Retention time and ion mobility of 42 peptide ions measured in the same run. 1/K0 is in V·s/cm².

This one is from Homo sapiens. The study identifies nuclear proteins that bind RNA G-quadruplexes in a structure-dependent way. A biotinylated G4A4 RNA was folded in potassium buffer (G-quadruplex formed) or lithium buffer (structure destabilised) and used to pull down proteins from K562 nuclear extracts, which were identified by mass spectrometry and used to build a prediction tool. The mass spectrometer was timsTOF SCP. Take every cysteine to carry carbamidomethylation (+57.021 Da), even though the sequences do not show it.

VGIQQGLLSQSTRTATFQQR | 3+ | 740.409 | 24.4 min | 0.975
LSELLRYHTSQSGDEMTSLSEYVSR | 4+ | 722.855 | 29.4 min | 0.937
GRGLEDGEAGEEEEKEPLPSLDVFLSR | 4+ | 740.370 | 34.5 min | 0.985
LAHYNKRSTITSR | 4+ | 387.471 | 7.1 min | 0.721
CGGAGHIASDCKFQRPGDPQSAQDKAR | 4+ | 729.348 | 12.1 min | 0.865
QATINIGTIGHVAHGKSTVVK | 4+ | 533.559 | 18.4 min | 0.833
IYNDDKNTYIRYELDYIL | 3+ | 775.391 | 39.5 min | 0.890
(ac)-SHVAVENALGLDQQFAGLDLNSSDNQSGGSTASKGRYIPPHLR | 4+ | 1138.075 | 31.9 min | 1.098
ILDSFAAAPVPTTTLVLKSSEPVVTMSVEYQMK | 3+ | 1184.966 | 42.0 min | 1.140
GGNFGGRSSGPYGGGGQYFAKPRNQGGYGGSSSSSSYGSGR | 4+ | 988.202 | 17.3 min | 1.048
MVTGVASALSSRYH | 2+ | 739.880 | 21.8 min | 1.047
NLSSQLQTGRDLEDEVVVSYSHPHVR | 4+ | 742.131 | 29.7 min | 0.922
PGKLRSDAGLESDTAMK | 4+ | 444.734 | 13.6 min | 0.751
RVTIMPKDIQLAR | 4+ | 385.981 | 20.6 min | 0.745
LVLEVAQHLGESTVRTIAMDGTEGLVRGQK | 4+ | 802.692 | 38.8 min | 1.005
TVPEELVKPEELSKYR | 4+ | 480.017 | 23.5 min | 0.801
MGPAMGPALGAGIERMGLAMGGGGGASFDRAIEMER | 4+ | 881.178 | 41.0 min | 1.071
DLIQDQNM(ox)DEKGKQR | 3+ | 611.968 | 10.5 min | 0.819
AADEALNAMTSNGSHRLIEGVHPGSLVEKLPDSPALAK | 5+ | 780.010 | 29.6 min | 1.023
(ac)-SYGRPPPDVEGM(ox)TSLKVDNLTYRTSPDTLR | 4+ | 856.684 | 25.8 min | 1.024
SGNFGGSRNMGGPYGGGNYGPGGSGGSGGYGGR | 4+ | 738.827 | 19.2 min | 0.938
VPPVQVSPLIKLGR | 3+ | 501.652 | 27.7 min | 0.795
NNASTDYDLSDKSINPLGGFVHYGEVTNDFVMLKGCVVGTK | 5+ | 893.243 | 40.2 min | 1.093
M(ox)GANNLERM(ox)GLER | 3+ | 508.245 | 13.5 min | 0.786
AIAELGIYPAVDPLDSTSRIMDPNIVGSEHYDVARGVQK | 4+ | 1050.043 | 35.5 min | 1.156
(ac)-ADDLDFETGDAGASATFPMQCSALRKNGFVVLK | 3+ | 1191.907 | 37.7 min | 1.154
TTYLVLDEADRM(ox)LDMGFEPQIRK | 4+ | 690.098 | 39.6 min | 0.897
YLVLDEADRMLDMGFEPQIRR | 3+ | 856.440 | 40.3 min | 1.029
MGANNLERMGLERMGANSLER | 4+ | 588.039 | 26.2 min | 0.851
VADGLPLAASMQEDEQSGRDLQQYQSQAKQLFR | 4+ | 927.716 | 34.5 min | 1.032
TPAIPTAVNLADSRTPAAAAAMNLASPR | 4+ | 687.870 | 32.1 min | 0.975
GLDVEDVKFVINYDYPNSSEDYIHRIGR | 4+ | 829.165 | 34.6 min | 0.932
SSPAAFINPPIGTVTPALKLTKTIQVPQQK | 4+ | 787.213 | 33.0 min | 1.018
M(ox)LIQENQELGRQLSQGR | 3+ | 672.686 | 21.4 min | 0.906
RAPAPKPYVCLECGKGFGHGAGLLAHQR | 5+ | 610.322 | 19.4 min | 0.903
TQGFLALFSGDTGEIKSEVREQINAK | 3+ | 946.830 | 37.4 min | 1.139
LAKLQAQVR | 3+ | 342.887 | 12.0 min | 0.723
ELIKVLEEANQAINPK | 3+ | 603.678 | 32.8 min | 0.852
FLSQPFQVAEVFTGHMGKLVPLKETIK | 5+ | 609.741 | 40.7 min | 0.890
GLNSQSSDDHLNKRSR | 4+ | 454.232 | 6.8 min | 0.719
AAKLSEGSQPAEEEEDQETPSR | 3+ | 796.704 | 12.9 min | 0.857
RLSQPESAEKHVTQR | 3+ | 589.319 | 8.3 min | 0.862